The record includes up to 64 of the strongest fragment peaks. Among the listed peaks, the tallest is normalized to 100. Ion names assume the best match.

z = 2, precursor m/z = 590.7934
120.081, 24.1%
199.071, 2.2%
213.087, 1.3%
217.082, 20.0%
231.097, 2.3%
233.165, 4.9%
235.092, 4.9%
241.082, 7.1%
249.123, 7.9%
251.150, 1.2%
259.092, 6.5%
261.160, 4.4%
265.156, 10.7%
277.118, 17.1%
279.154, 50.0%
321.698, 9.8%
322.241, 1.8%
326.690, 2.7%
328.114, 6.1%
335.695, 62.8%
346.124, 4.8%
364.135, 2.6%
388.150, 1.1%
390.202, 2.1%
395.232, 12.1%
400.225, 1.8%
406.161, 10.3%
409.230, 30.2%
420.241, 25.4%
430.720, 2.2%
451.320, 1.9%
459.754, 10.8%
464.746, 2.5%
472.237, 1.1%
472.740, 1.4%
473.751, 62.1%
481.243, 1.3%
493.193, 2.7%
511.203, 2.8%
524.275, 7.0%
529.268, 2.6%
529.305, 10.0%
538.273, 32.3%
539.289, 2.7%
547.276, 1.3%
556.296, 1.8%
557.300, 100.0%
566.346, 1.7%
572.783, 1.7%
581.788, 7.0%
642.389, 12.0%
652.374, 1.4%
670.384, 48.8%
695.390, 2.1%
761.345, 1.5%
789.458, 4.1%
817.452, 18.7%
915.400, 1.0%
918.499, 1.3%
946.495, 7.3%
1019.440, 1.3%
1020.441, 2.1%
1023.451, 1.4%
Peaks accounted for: 235.092 y2+, 364.135 y3+, 511.203 y4+, 761.345 y6+, 420.241 b1+, 557.300 b2+, 670.384 b3+, 817.452 b4+, 409.230 b4++, 946.495 b5+, 473.751 b5++, 538.273 b6++, 217.082 y2-H2O+, 346.124 y3-H2O+, 493.193 y4-H2O+, 539.289 b2-H2O+, 652.374 b3-H2O+, 400.225 b4-H2O++, 464.746 b5-H2O++, 529.268 b6-H2O++, 529.305 a2+, 642.389 a3+, 789.458 a4+, 918.499 a5+, 581.788 parent-H2O++, 231.097 int(EE-CO), 233.165 int(LF-CO), 241.082 int(EE-H2O), 249.123 int(FE-CO), 251.150 int(HL), 259.092 int(EE), 261.160 int(LF), 277.118 int(FE), 388.150 int(FEE-H2O), 390.202 int(LFE), 406.161 int(FEE), 120.081 F immonium
ID: [TMTpro]-DHLFEES [almost certain]
Calculated monoisotopic mass: 1179.5733 Da
Mass error: -0.9 ppm
Intensity explained: 71%
Bonds covered: 6 of 6
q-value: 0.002
Termini: one end was not made by the enzyme
Residues whose order the peaks leave open: none

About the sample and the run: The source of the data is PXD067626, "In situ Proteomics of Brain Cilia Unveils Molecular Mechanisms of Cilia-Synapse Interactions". Sample organism: Mus musculus. Streptavidin bead enrichment of biotinylated proteins, on-bead trypsin digestion, TMTpro labelling, pooling, high-pH reversed-phase fractionation (6 or 12 fractions); nanoLC on Accucore C18 with FAIMS on Orbitrap Exploris 480 or Ascend, HCD MS2. Conditions of this sample: extract: streptavidin-enriched biotinylated proteins; fraction: fraction 1. Digest: trypsin. The fragmentation method was HCD.